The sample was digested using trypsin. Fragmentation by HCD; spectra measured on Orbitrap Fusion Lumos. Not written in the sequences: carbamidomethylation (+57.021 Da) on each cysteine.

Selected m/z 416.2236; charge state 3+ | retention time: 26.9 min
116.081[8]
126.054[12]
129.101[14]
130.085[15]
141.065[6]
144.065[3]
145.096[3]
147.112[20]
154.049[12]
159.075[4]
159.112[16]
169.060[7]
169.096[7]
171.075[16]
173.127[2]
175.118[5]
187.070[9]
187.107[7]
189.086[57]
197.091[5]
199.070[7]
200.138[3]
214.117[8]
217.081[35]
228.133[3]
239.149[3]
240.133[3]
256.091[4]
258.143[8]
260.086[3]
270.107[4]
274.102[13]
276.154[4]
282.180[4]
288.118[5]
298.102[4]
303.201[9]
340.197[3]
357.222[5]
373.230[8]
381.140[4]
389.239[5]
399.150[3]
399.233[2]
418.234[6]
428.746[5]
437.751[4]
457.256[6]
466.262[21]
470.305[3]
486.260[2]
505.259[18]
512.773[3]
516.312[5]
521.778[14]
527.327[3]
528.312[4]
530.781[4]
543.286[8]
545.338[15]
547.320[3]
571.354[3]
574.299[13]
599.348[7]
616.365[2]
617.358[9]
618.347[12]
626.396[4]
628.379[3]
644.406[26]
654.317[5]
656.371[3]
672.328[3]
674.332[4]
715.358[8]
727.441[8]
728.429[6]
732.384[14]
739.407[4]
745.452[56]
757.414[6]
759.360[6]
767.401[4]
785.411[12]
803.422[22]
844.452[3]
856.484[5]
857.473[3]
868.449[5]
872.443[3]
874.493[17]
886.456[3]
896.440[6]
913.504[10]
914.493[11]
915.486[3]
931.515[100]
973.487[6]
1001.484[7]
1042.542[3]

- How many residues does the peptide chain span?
  Peptide length = 11 residues.

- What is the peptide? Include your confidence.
    VSEGQ[Deamidated]TVRLEK [near certain]

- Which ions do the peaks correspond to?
  147.112 is y1 | 276.154 is y2 | 389.239 is y3 | 545.338 is y4 | 644.406 is y5 | 745.452 is y6 | 373.230 is y6^2 | 874.493 is y7 | 437.751 is y7^2 | 931.515 is y8 | 466.262 is y8^2 | 530.781 is y9^2 | 574.299 is y10^2 | 187.107 is b2 | 486.260 is b9^2 | 129.101 is y1-H2O | 130.085 is y1-NH3 | 258.143 is y2-H2O | 527.327 is y4-H2O | 528.312 is y4-NH3 | 626.396 is y5-H2O | 727.441 is y6-H2O | 728.429 is y6-NH3 | 856.484 is y7-H2O | 857.473 is y7-NH3 | 428.746 is y7-H2O^2 | 913.504 is y8-H2O | 914.493 is y8-NH3 | 457.256 is y8-H2O^2 | 1042.542 is y9-H2O | 521.778 is y9-H2O^2 | 169.096 is b2-H2O | 159.112 is a2 | 159.075 is int EG-CO | 169.060 is int EG-H2O | 187.070 is int EG | 189.086 is int SE-CO | 199.070 is int SE-H2O | 217.081 is int SE | 256.091 is int SEG-H2O | 270.107 is int GQ[Deamidated]T-H2O | 274.102 is int SEG | 288.118 is int GQ[Deamidated]T | 357.222 is int TVR | 399.233 is int RLE | 470.305 is int TVRL

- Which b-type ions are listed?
  b2 and b9.

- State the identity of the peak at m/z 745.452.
  At m/z 745.452: y6, corresponding to the last 6 residues (TVRLEK), charge 1+.

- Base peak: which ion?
  m/z 931.515 is assigned as y8, that is, the last 8 residues (GQTVRLEK), charge 1+.